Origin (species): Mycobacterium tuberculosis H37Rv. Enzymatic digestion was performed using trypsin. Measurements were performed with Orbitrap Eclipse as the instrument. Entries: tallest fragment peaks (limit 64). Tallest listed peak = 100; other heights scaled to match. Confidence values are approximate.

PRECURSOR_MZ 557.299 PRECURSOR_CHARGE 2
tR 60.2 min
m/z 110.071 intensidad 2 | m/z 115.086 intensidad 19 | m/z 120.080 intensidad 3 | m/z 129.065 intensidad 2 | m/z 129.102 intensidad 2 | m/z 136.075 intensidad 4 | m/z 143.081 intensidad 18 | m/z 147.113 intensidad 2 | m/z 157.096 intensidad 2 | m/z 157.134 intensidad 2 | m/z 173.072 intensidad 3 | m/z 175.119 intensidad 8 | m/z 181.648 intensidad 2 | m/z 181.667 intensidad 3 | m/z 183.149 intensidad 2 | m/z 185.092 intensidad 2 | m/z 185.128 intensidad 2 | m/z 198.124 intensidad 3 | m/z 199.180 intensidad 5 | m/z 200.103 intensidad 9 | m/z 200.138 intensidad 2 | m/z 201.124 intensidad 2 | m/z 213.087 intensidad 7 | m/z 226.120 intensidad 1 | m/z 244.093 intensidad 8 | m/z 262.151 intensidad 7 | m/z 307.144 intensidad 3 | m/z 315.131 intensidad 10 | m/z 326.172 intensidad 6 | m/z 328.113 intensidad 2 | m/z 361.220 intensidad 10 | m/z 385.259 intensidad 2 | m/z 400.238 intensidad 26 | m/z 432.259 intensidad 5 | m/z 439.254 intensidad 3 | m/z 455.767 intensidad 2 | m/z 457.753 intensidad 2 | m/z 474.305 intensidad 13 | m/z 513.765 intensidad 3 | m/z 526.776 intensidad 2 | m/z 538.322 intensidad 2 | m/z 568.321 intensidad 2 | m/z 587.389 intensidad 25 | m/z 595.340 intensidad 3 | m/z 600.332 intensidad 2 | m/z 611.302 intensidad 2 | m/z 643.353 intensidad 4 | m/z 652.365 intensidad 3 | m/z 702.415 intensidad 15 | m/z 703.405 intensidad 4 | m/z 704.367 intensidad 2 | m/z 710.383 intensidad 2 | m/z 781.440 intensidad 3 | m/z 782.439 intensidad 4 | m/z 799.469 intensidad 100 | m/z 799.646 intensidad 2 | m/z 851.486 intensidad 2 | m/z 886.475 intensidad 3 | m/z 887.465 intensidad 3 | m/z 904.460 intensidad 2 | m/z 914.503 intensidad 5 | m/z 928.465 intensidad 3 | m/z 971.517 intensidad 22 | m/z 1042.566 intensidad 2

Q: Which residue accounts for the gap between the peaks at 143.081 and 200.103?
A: Difference 57.022, in line with glycine (G) (residue mass 57.021).

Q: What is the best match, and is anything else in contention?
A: AAGDPDLLVSR
Conf.: high

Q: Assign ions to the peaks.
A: 115.09 [a2] | 129.07 [int. AG] | 143.08 [b2] | 175.12 [y1] | 185.09 [int. DP-CO] | 200.10 [b3] | 213.09 [int. DP] | 244.09 [int. AGD] | 262.15 [y2] | 315.13 [b4] | 326.17 [int. PDL] | 328.11 [int. DPD] | 361.22 [y3] | 400.24 [y7++] | 439.25 [int. PDLL] | 457.75 [y8++] | 474.31 [y4] | 538.32 [int. PDLLV] | 587.39 [y5] | 702.42 [y6] | 782.44 [y7-NH3] | 799.47 [y7] | 914.50 [y8] | 971.52 [y9]

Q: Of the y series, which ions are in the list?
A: y1, y2, y3, y4, y5, y6, y7, y8 and y9.

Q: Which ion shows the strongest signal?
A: The ion at m/z 799.469 is y7, corresponding to the last 7 residues (PDLLVSR), charge 1+.